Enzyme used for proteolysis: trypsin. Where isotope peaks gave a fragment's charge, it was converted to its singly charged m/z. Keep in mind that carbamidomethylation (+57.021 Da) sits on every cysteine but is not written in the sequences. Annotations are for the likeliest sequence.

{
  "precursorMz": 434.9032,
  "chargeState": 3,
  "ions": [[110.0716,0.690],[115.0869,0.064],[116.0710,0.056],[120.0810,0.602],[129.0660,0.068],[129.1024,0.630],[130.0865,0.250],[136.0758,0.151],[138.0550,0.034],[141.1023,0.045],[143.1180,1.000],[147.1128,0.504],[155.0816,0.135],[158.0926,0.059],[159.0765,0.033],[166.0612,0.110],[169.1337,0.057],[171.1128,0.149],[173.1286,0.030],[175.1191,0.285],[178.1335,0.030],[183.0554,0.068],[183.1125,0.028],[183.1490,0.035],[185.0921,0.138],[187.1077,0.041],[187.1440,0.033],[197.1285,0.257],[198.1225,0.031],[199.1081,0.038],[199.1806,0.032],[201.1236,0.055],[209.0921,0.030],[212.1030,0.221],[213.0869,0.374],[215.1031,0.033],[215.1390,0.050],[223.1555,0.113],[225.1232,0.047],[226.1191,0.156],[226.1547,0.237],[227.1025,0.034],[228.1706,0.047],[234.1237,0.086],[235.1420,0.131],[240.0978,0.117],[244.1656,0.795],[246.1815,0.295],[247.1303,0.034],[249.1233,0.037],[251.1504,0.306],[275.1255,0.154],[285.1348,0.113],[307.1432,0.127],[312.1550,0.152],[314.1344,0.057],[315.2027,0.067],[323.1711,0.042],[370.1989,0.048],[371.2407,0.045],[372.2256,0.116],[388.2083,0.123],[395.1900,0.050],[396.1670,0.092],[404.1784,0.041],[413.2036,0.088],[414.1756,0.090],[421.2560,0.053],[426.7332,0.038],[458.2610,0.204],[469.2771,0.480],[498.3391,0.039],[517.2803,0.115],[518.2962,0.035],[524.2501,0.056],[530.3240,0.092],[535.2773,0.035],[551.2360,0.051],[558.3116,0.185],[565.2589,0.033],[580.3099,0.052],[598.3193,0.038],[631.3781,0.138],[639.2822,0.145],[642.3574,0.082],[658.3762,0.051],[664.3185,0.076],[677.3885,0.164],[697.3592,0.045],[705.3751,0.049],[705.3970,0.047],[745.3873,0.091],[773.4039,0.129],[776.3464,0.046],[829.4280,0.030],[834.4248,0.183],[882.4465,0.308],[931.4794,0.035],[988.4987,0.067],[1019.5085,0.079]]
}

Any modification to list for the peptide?
No, nothing to report.

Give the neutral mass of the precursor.
Applying (m/z − 1.00728) × 3 yields 1301.688 Da.

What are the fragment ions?
147.1128 y1 +K; 244.1656 y2 +P; 315.2027 y3 +A; 372.2256 y4 +G; 469.2771 y5 +P; 235.1420 y5 2+; 598.3193 y6 +E; 745.3873 y7 +F; 882.4465 y8 +H; 1019.5085 y9 +H; 171.1128 b2 +GL; 421.2560 b4 +LH; 558.3116 b5 +H; 834.4248 b7 +FE; 931.4794 b8 +P; 988.4987 b9 +G; 129.1024 y1-H2O; 130.0865 y1-NH3; 226.1547 y2-H2O; 580.3099 y6-H2O; 143.1180 a2; 129.0660 int. GA; 155.0816 int. PG; 199.1081 int. EP-CO; 209.0921 int. EP-H2O; 223.1555 int. LH-CO; 226.1191 int. PGA; 227.1025 int. EP; 247.1303 int. HH-CO; 251.1504 int. LH; 275.1255 int. HH; 285.1348 int. HF; 323.1711 int. PGAP; 388.2083 int. LHH; 396.1670 int. HFE-H2O; 414.1756 int. HFE; 535.2773 int. LHHF; 551.2360 int. HHFE; 110.0716 H immonium; 120.0810 F immonium

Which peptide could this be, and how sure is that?
GLLHHFEPGAPK
Certainty: secure

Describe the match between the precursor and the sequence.
Against the calculated m/z of 434.9033, the error is -0.2 ppm.

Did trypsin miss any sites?
Zero.